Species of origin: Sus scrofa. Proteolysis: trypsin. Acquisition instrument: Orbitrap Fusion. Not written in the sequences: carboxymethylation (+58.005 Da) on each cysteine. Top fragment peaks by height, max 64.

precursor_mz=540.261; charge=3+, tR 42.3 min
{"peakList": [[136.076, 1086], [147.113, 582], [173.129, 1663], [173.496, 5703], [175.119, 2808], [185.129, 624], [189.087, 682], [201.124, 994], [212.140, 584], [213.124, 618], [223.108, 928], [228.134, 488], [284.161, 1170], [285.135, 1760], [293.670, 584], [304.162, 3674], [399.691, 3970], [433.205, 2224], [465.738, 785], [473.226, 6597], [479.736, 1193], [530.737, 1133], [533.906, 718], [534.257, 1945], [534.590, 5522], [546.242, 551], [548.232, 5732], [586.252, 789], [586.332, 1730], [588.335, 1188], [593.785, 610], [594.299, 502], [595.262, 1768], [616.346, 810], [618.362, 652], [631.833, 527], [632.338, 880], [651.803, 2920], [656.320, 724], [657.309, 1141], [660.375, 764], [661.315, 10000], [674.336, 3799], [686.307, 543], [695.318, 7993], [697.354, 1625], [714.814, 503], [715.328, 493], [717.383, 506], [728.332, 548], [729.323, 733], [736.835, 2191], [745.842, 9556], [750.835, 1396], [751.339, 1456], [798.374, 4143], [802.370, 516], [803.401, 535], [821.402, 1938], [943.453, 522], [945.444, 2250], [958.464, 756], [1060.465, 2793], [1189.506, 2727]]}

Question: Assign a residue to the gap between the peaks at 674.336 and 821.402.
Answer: The gap equals 147.066 and corresponds to phenylalanine (F), which has a residue mass of 147.068.

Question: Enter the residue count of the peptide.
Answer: It has 13 residues.

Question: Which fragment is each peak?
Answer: 175.119 (y1) | 304.162 (y2) | 433.205 (y3) | 548.232 (y4) | 661.315 (y5) | 798.374 (y6) | 399.691 (y6++) | 945.444 (y7) | 473.226 (y7++) | 1060.465 (y8) | 530.737 (y8++) | 1189.506 (y9) | 595.262 (y9++) | 651.803 (y10++) | 695.318 (y11++) | 745.842 (y12++) | 674.336 (b6) | 821.402 (b7) | 958.464 (b8) | 479.736 (b8++) | 593.785 (b10++) | 586.252 (y9-H2O++) | 686.307 (y11-H2O++) | 736.835 (y12-H2O++) | 212.140 (b2-H2O) | 213.124 (b2-NH3) | 656.320 (b6-H2O) | 657.309 (b6-NH3) | 803.401 (b7-H2O) | 534.257 (precursor-H2O+++) | 534.590 (precursor-NH3+++) | 173.129 (SL-CO internal) | 189.087 (TS internal) | 201.124 (SL internal) | 285.135 (FH internal)

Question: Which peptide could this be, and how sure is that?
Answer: KTSLEDFHLDEER, 99%

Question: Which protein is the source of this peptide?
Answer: Serpin family F member 1 (A0A8D1K1R0), residues 255 to 267; it is shared, with other genes numbering 5.

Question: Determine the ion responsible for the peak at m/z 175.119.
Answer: m/z: 175.119 | Ion: y1 | Description: the last residue (R), charge 1+

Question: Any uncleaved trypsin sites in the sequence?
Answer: Yes, 1: after K1.

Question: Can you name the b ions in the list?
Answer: b6, b7, b8 and b10.